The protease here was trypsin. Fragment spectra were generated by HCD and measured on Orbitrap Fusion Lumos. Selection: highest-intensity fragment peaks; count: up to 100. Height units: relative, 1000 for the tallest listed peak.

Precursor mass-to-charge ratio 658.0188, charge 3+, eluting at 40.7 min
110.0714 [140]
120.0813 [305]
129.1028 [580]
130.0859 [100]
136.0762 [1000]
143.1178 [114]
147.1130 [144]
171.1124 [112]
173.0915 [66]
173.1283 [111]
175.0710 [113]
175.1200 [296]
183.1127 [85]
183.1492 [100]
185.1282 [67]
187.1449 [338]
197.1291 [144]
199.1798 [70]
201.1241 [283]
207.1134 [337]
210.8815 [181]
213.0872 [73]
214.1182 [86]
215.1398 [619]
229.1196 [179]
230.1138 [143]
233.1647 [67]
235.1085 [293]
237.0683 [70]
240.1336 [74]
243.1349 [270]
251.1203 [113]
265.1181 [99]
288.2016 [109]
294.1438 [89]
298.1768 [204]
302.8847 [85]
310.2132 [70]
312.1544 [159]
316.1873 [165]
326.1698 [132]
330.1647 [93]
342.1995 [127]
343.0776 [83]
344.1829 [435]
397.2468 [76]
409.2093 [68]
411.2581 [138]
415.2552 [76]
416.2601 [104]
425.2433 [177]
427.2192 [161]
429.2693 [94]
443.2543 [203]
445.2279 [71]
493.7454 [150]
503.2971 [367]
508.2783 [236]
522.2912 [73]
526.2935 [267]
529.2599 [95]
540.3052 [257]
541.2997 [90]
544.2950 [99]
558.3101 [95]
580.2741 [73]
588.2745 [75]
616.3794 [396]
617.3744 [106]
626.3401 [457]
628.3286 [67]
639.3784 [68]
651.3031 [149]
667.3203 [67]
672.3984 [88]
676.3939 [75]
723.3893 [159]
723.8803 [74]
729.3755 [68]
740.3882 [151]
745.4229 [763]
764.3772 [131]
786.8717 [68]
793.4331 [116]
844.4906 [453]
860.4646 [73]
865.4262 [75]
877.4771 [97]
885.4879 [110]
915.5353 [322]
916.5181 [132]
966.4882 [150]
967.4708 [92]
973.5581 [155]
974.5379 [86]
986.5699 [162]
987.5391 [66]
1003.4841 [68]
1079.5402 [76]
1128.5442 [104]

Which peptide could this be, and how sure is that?
- TQKEIEQEAAVELSQLR (99%)

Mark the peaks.
y6 745.4229, y7 844.4906, y5 616.3794, y4 503.2971, y8 915.5353, y1 175.1200, y9 986.5699, internal ELS-H2O 312.1544, b8++ 493.7454, b2 230.1138, y2 288.2016, y3 416.2601, b10 1128.5442, y10++ 558.3101, b9++ 529.2599, internal ELS 330.1647, b2-NH3 213.0872, b6 729.3755

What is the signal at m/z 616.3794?
You are looking at y5 at m/z 616.3794, which corresponds to the last 5 residues (LSQLR), charge 1+.